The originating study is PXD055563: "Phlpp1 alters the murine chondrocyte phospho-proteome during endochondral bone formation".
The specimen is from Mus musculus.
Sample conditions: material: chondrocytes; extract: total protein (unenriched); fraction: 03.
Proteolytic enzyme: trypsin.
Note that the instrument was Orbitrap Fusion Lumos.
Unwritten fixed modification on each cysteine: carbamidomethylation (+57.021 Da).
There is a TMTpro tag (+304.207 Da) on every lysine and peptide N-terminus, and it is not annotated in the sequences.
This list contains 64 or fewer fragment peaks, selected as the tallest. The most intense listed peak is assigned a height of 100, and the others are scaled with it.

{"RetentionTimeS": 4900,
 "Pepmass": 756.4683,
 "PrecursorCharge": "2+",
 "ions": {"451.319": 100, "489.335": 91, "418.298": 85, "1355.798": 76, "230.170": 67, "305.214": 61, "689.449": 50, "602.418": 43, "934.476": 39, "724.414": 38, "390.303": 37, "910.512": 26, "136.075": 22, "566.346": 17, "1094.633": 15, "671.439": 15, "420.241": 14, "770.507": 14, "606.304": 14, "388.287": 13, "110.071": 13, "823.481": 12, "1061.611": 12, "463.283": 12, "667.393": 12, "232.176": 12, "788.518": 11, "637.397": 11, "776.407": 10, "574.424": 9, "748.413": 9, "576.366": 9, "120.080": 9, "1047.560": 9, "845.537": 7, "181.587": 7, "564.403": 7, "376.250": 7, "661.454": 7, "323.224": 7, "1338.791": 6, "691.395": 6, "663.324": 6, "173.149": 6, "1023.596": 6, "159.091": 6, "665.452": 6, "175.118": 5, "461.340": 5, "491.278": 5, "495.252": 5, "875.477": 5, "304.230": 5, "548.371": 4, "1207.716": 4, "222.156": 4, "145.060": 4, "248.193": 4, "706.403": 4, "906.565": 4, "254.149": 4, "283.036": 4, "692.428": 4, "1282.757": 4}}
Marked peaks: 451.319 = y(1) +K | 566.346 = y(2) +D | 667.393 = y(3) +T | 724.414 = y(4) +G | 823.481 = y(5) +V | 910.512 = y(6) +S | 1023.596 = y(7) +L | 1094.633 = y(8) +A | 418.298 = b(1) +L | 489.335 = b(2) +A | 602.418 = b(3) +L | 689.449 = b(4) +S | 788.518 = b(5) +V | 845.537 = b(6) +G | 1061.611 = b(8) +TD | 706.403 = y(4)-H2O | 671.439 = b(4)-H2O | 770.507 = b(5)-H2O | 390.303 = a(1) | 461.340 = a(2) | 574.424 = a(3) | 661.454 = a(4) | 305.214 = tag ion
Candidates:
1. LALSVGTDK (firm)
Formula: C55[13C]14H120N12[15N]4O20
Intensity explained: 59%
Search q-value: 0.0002
Observed mass: 1510.922 Da